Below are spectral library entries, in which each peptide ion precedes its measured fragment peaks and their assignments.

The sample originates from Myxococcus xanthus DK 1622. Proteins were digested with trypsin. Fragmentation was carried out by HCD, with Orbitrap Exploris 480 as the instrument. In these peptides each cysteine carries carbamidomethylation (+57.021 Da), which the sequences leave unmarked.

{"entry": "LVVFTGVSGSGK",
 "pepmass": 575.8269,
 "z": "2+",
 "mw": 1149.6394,
 "mz": [267.211, 276.104, 288.135, 291.166, 312.228, 332.111, 348.190, 361.221, 395.204, 395.707, 404.163, 411.217, 435.219, 460.743, 461.257, 482.263, 498.281, 531.270, 534.290, 538.771, 553.947, 558.317, 562.299, 563.593, 566.790, 585.303, 591.309, 595.288, 603.796, 634.817, 642.331, 648.310, 660.334, 663.368, 668.375, 674.347, 691.340, 692.357, 692.500, 712.371, 714.848, 715.861, 717.371, 718.366, 719.394, 724.362, 764.382, 789.396, 790.402, 804.419, 821.432, 822.417, 839.426, 866.471, 881.425, 890.450, 891.451, 917.508, 920.496, 938.494, 980.509, 1037.569, 1077.544, 1078.555],
 "rel_int": [4, 6, 4, 5, 19, 4, 21, 6, 6, 7, 5, 7, 22, 15, 8, 9, 5, 4, 7, 5, 4, 15, 9, 4, 4, 5, 36, 4, 5, 5, 20, 4, 5, 6, 5, 4, 15, 66, 4, 4, 4, 5, 5, 12, 7, 6, 5, 14, 18, 13, 8, 5, 84, 4, 13, 11, 13, 8, 7, 100, 6, 7, 5, 6],
 "ann": ["", "", "", "y3", "b3", "", "y4", "", "", "", "", "", "y5", "y10-18^2+", "", "", "", "", "y6", "", "", "", "", "", "", "", "y7", "", "", "", "", "", "", "", "", "y8-18", "", "y8", "", "", "", "", "", "", "", "", "", "", "", "", "", "", "y9", "", "", "", "", "", "", "y10", "", "y11", "", ""]}
How sure: firm

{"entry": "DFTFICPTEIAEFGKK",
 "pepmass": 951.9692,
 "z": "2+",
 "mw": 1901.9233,
 "mz": [262.153, 263.103, 318.146, 320.125, 332.228, 346.140, 346.189, 362.208, 364.150, 421.193, 432.211, 441.236, 459.231, 465.212, 477.236, 479.298, 483.222, 493.209, 511.219, 596.310, 601.256, 606.298, 608.340, 624.301, 631.316, 640.318, 640.825, 653.245, 679.379, 696.866, 766.333, 770.398, 770.901, 784.337, 792.462, 820.924, 848.466, 921.501, 934.490, 942.972, 948.403, 973.507, 989.506, 1022.553, 1056.544, 1057.024, 1096.584, 1101.603, 1102.622, 1119.604, 1119.919, 1169.081, 1169.597, 1261.618, 1262.626, 1279.636, 1281.008, 1388.692, 1392.722, 1394.697, 1539.772, 1541.798, 1640.904, 1641.870],
 "rel_int": [3, 15, 4, 3, 5, 47, 4, 5, 42, 3, 3, 3, 3, 4, 4, 11, 5, 55, 25, 5, 4, 7, 7, 16, 5, 15, 15, 4, 11, 4, 4, 5, 9, 6, 8, 8, 4, 3, 3, 6, 3, 3, 4, 5, 4, 3, 4, 5, 3, 94, 3, 4, 5, 6, 7, 100, 4, 3, 34, 9, 11, 4, 3, 5],
 "ann": ["", "b2", "", "", "y3", "b3-18", "", "int TFI", "b3", "int FIC", "", "int PTEI", "", "", "", "y4", "a4", "b4-18", "b4", "a5", "", "b5-18", "y5", "b5", "y11-18^2+", "y11^2+", "y11^2+ isotope", "", "y6", "y12^2+", "", "y13^2+", "", "b6", "y7", "y14^2+", "", "y8", "", "p-18^2+", "", "", "", "y9", "", "", "", "y10-18", "", "y10", "", "", "", "y11-18", "y11-18 isotope", "y11", "", "", "y12", "", "", "", "", ""]}
How sure: firm

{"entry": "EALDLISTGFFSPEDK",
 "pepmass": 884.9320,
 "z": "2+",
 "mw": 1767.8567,
 "mz": [262.138, 296.157, 300.152, 312.151, 314.168, 342.201, 365.178, 375.637, 387.179, 411.190, 411.245, 413.234, 415.186, 429.198, 444.163, 470.217, 483.207, 488.233, 497.255, 514.282, 524.268, 542.279, 543.265, 554.277, 575.266, 627.375, 655.369, 683.410, 722.322, 736.374, 869.387, 876.399, 900.480, 918.464, 919.453, 926.430, 927.411, 958.010, 995.525, 1014.502, 1027.473, 1028.461, 1029.488, 1047.497, 1057.070, 1114.502, 1116.493, 1117.546, 1118.583, 1160.577, 1209.585, 1218.651, 1227.585, 1229.585, 1275.592, 1340.648, 1455.686, 1456.679, 1471.761],
 "rel_int": [10, 6, 10, 14, 7, 6, 9, 5, 6, 27, 6, 8, 9, 34, 6, 7, 5, 40, 6, 19, 11, 36, 8, 14, 25, 7, 6, 7, 16, 32, 7, 21, 7, 42, 7, 26, 18, 20, 9, 12, 24, 15, 10, 9, 32, 100, 18, 5, 7, 7, 6, 6, 46, 8, 20, 11, 11, 15, 23],
 "ann": ["y2", "b3-18", "int ALD", "", "b3", "int LDL", "", "", "", "b4-18", "", "", "", "b4", "", "y4-18", "", "y4", "", "a5", "b5-18", "b5", "", "", "y5", "", "b6", "", "y6", "", "y7", "", "b9", "", "", "y8", "", "", "", "", "y9", "", "", "", "", "y10", "", "", "", "", "y11-18", "", "y11", "", "", "y12", "y13", "y13 isotope", ""]}
How sure: firm

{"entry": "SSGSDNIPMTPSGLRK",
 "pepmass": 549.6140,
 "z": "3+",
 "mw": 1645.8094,
 "mz": [280.111, 291.082, 308.106, 317.110, 329.206, 330.149, 345.223, 370.728, 374.131, 379.728, 380.148, 424.192, 442.188, 442.260, 442.754, 452.186, 459.219, 470.187, 473.320, 474.266, 484.772, 487.215, 493.776, 499.767, 513.279, 529.312, 540.799, 551.256, 560.354, 568.302, 568.794, 603.310, 625.254, 634.818, 635.311, 643.263, 644.250, 657.405, 661.279, 664.855, 670.335, 688.345, 702.381, 706.352, 736.879, 741.839, 750.349, 758.459, 764.369, 789.410, 825.424, 830.438, 853.421, 888.478, 889.501, 901.473, 924.494, 927.426, 952.488, 968.538, 969.525, 986.546, 998.530, 1025.534],
 "rel_int": [8, 7, 18, 7, 38, 20, 6, 7, 12, 10, 13, 7, 7, 7, 7, 12, 13, 11, 6, 13, 12, 13, 65, 95, 12, 8, 6, 10, 13, 7, 12, 13, 6, 8, 6, 6, 7, 85, 16, 7, 41, 6, 9, 14, 23, 7, 34, 26, 6, 63, 7, 24, 37, 24, 21, 30, 12, 6, 24, 6, 6, 100, 9, 8],
 "ann": ["", "", "", "int SDN", "y6^2+", "int PMT", "", "y7-18^2+", "int GSDN", "y7^2+", "", "", "", "", "", "", "", "", "y4", "", "y9-18^2+", "", "y9^2+", "", "", "", "", "", "y5", "", "", "", "", "", "", "b7-18", "b7-17", "y6", "b7", "y12^2+", "", "", "", "", "y14^2+", "", "", "y7", "", "", "", "", "", "", "y8", "", "", "", "", "y9-18", "y9-17", "y9", "", ""]}
How sure: good